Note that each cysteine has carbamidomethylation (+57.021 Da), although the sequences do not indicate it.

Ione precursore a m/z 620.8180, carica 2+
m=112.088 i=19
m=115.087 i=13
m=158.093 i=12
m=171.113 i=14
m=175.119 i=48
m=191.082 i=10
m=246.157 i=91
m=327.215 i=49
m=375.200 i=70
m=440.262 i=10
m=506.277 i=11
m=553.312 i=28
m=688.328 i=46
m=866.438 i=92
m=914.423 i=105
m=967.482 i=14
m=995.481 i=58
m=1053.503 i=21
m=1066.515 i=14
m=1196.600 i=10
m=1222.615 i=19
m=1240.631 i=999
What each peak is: 1240.631 precursor, 914.423 y8, 866.438 b8, 246.157 y2, 375.200 y3, 995.481 b9, 327.215 b3, 175.119 y1, 688.328 y6, 553.312 b5, 1053.503 y9-NH3, 112.088 imm. R-NH3, 1066.515 b10, 967.482 a9, 171.113 b2, 158.093 y1-NH3
Likeliest peptide: VARPEPTDEAR (very high)
Formula: C51H85N17O19
Calculated monoisotopic mass: 1239.6208 Da
Mass error: +0.6 ppm
Cleavages seen: 6 of 10
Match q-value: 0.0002
Protein: Phosphoenolpyruvate carboxylase (ppc, A0ABY3Z4W4)
Protein positions: 201-211
Species: Streptomyces rimosus
Measured neutral mass: 1239.621 Da

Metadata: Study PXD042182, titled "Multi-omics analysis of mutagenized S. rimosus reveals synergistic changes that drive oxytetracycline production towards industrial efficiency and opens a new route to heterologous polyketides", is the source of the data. Biological source: Streptomyces rimosus subsp. rimosus. The sample: material: cells. Digestion was done with trypsin. The measurements were made on Q Exactive HF. Multiply charged fragments may be listed at their singly charged m/z, since the data were charge-deconvoluted.